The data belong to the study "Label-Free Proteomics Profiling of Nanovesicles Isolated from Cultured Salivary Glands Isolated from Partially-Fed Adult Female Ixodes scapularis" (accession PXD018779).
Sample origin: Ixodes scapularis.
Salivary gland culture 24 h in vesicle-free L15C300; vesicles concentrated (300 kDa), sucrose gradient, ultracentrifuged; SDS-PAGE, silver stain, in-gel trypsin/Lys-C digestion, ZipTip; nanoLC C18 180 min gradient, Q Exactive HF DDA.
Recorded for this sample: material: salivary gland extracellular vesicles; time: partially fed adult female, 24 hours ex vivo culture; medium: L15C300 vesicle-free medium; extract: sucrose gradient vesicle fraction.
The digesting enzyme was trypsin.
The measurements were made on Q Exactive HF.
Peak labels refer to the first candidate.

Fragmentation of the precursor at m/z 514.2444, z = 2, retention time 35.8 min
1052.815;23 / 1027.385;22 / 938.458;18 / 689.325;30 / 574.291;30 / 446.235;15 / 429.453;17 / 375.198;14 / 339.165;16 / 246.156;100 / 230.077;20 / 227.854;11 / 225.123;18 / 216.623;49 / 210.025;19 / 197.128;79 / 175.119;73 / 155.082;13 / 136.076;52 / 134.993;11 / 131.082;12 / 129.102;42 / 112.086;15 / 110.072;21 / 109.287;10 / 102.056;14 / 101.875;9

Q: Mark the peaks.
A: 102.056 is imm E, 112.086 is imm R-NH3, 175.119 is y(1), 197.128 is a(2), 225.123 is b(2), 230.077 is internal-ND, 246.156 is y(2), 339.165 is b(3), 375.198 is y(3), 446.235 is y(4), 574.291 is y(5), 689.325 is y(6)

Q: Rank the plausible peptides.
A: {"[Gln->pyro-Glu]-QLNDQAEAR": "99%"}

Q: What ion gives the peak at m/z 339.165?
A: Ion: b(3). m/z: 339.165. Corresponds to the first 3 residues (QLN), charge 1+.